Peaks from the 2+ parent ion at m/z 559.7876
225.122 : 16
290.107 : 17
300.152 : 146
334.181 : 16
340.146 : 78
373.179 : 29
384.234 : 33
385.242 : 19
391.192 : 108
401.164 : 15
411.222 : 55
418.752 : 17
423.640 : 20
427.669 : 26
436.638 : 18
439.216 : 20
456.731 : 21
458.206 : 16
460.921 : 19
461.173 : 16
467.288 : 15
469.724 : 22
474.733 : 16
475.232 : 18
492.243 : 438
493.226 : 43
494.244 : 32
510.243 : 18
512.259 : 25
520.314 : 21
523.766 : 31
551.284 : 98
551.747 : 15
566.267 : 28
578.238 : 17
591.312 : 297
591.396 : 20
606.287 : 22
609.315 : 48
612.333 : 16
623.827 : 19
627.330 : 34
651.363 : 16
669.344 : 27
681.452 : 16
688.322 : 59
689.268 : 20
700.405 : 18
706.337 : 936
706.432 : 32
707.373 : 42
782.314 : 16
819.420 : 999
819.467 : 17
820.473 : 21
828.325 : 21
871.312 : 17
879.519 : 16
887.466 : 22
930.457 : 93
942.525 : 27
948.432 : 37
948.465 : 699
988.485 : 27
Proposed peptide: GLEIDVTD[-18.0106]FK 85%
Chemical formula: C51H79N11O17; Monoisotopic mass: 1117.5655 Da; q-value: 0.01; Residues whose order the peaks leave open: G1-L2, D8-K10
Ions assigned:
b(3)	300.152
y(3)-H2O	373.179
y(3)	391.192
y(8)²⁺	474.733
y(8)²⁺+i	475.232
y(4)	492.243
y(5)	591.312
b(6)-H2O	609.315
b(6)	627.330
y(6)-H2O	688.322
y(6)	706.337
y(7)	819.420
y(8)-H2O	930.457
y(8)	948.465

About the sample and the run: The sample was digested using trypsin. Note that the data were acquired on timsTOF Pro with CID fragmentation.